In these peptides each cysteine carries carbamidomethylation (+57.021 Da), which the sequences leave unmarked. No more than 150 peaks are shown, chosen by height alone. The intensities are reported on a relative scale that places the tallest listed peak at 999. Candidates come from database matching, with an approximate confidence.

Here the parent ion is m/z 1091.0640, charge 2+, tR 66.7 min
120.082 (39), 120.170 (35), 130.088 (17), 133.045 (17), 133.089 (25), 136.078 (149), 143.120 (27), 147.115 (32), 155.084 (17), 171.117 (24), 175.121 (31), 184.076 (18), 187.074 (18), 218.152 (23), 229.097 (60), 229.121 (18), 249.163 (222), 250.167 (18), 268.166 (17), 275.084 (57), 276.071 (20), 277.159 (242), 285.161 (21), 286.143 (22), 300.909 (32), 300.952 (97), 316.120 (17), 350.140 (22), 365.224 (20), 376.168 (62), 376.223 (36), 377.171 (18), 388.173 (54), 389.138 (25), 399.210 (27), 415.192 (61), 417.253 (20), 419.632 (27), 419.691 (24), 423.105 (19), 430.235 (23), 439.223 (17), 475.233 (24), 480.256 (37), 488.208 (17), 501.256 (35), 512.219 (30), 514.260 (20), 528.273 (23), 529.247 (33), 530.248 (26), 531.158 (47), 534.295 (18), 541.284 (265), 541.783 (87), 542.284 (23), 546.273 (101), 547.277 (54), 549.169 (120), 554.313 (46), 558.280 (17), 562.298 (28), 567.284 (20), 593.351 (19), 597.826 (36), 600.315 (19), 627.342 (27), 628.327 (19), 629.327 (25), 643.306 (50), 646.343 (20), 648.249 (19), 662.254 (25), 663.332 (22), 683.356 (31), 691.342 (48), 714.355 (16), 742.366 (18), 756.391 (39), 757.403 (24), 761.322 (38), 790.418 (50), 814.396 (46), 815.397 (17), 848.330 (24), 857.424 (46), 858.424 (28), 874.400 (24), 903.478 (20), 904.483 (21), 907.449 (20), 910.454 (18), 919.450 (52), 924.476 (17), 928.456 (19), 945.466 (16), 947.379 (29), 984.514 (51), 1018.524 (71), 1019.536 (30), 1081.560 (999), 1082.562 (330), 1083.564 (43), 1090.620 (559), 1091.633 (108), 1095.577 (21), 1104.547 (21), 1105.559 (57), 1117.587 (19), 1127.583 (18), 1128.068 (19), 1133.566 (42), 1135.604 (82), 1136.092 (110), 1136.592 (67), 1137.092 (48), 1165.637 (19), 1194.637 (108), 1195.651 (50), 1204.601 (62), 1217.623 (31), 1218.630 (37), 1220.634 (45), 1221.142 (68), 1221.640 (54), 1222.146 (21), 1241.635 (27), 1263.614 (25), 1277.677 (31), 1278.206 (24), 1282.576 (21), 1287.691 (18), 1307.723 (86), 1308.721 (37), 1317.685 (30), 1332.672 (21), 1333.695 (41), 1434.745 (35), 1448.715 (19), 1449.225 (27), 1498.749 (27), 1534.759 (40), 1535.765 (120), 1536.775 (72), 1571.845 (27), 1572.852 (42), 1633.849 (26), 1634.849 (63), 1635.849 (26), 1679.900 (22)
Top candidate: DAISDGTDVLIPGIMEHIER
Confidence in the match: high
PTMs: none | Matched intensity: 27% | Backbone bonds with an ion: 11 of 19 | Precursor neutral mass: 2180.113 Da
Assigned peaks: 175.121 [y1], 187.074 [b2], 389.138 [DGTD internal], 399.210 [PGIM internal], 417.253 [y3], 554.313 [y4], 597.826 [y10++], 683.356 [y5], 814.396 [y6], 815.397 [y6 isotope], 874.400 [b9], 910.454 [y7-NH3], 984.514 [y8], 1081.560 [y9], 1082.562 [y9 isotope], 1083.564 [y9 2nd isotope], 1194.637 [y10], 1195.651 [y10 isotope], 1307.723 [y11], 1308.721 [y11 isotope], 1498.749 [b15], 1679.900 [y15]

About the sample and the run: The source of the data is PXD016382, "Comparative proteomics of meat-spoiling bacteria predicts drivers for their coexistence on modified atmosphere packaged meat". The proteins were cleaved with trypsin. Fragmentation by HCD; spectra measured on Q Exactive HF-X.